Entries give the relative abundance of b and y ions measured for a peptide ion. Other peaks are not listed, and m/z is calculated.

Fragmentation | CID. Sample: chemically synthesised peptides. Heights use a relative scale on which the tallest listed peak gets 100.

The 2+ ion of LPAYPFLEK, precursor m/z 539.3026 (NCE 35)
211.14  3% b2
282.18  1% b3
445.24  3% b4
482.76  100% y8 2+
633.36  17% y5
796.42  9% y6
867.46  20% y7
931.49  1% b8
964.51  5% y8

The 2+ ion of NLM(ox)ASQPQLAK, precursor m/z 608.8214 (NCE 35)
218.15  8% y2
228.13  11% b2
331.23  6% y3
375.17  23% b3
386.22  1% y7 2+
446.21  17% b4
459.29  1% y4
495.26  49% y9 2+
533.24  12% b5
551.80  18% y10 2+
556.35  100% y5
661.30  31% b6
684.40  17% y6
771.44  43% y7
842.47  58% y8
886.41  5% b8
989.51  49% y9
999.49  16% b9
1070.53  14% b10

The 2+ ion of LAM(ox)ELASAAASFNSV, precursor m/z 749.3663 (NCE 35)
319.16  7% y3
332.16  2% b3
461.21  7% b4
466.23  9% y4
553.26  54% y5
574.29  26% b5
624.30  89% y6
645.33  66% b6
695.34  75% y7
732.36  29% b7
766.37  18% y8
803.40  51% b8
853.41  70% y9
874.43  100% b9
924.44  29% y10
945.47  80% b10
1032.50  19% b11
1037.53  8% y11
1166.57  3% y12
1179.57  5% b12
1293.61  5% b13

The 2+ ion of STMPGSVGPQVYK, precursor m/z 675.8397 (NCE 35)
310.18  3% y2
320.13  1% b3
516.28  100% y10 2+
561.23  2% b6
581.80  33% y11 2+
634.36  4% y5
660.30  7% b7
691.38  20% y6
717.32  1% b8
790.45  4% y7
877.48  2% y8
934.50  3% y9
1031.55  36% y10
1041.50  4% b11
1204.57  2% b12